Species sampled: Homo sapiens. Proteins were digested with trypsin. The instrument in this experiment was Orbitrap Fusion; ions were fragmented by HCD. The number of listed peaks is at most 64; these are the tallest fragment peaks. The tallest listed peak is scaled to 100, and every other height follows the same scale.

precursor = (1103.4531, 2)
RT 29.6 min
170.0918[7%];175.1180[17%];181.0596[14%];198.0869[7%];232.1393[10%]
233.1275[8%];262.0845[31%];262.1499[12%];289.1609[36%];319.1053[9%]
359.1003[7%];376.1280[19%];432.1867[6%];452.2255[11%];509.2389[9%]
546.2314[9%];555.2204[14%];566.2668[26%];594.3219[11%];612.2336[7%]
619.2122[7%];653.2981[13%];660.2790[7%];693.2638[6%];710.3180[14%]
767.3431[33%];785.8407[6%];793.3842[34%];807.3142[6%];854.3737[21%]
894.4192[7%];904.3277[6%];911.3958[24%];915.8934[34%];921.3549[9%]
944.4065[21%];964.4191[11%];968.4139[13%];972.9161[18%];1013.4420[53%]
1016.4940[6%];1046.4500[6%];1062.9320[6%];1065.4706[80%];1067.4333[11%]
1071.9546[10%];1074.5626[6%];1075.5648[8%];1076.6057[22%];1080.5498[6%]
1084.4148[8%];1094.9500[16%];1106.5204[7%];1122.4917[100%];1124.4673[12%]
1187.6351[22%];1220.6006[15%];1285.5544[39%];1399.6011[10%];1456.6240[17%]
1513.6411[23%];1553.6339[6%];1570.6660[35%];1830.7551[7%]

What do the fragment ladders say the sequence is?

Precursor at m/z 1103.4531 and 2+, hence neutral mass 2204.892 Da.

The y series is read from the C-terminus and starts from water plus a proton (19.018):
y1 175.1180: +156.1002 = R
y2 232.1393: +57.0213 = G
y3 289.1609: +57.0216 = G
y4 452.2255: +163.0646 = Y
y5 509.2389: +57.0134 = G
y6 566.2668: +57.0279 = G
y7 653.2981: +87.0313 = S
y8 710.3180: +57.0199 = G
y9 767.3431: +57.0251 = G
y10 854.3737: +87.0306 = S
y11 911.3958: +57.0221 = G
y12 968.4139: +57.0181 = G
y13 1065.4706: +97.0567 = P
y14 1122.4917: +57.0211 = G
y15 1285.5544: +163.0627 = Y
y16 1399.6011: +114.0467 = N
y17 1456.6240: +57.0229 = G
y18 1513.6411: +57.0171 = G
y19 1570.6660: +57.0249 = G
Delta mass, final y ion to intact peptide (MH+): 635.23 = a stretch of undetermined residues

Reading the b ions from the N-terminus, with a proton (1.007) as the start:
b2 262.0845: +261.0772 = a gap (could be M(+15.99) + N, in either order)
b3 319.1053: +57.0208 = G
b4 376.1280: +57.0227 = G
b? 693.2638: +317.1358 = a gap (could be M + W, in either order)
b? 807.3142: +114.0504 = a mass that would fit N, or G + G
b? 921.3549: +114.0407 = N
b? 1084.4148: +163.0599 = Y

Joining the ladders at b 376.1280 and y 1570.6660: 260.11 = a gap (could be L/I + M(+15.99), or P + Y, in either order)

That gives <gap 261.0772>GG<gap 260.11>GGGNYGPGGSGGSGGYGGR; these steps do not settle the rest.

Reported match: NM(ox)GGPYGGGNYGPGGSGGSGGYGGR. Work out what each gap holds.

261.0772 Da is NM(ox), whose residues add up to 261.078.
260.11 Da is PY, whose residues add up to 260.116.
Peptide mass: 2204.893 Da (calculated).

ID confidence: confident
Peak identities: 175.1180 [y1] | 198.0869 [b2-64] | 232.1393 [y2] | 262.0845 [b2] | 289.1609 [y3] | 319.1053 [b3] | 359.1003 [b4-17] | 376.1280 [b4] | 432.1867 [int. NYGP] | 452.2255 [y4] | 509.2389 [y5] | 546.2314 [int. PYGGGN] | 566.2668 [y6] | 619.2122 [b6-17] | 653.2981 [y7] | 693.2638 [b7] | 710.3180 [y8] | 767.3431 [y9] | 785.8407 [y19^2+] | 807.3142 [b9] | 854.3737 [y10] | 904.3277 [b10-17] | 911.3958 [y11] | 915.8934 [y21^2+] | 921.3549 [b10] | 944.4065 [y22^2+] | 968.4139 [y12] | 972.9161 [y23^2+] | 1046.4500 [y24^2+] | 1065.4706 [y13] | 1084.4148 [b11] | 1094.9500 [precursor-17^2+] | 1122.4917 [y14] | 1285.5544 [y15] | 1399.6011 [y16] | 1456.6240 [y17] | 1513.6411 [y18] | 1553.6339 [b18] | 1570.6660 [y19] | 1830.7551 [y21]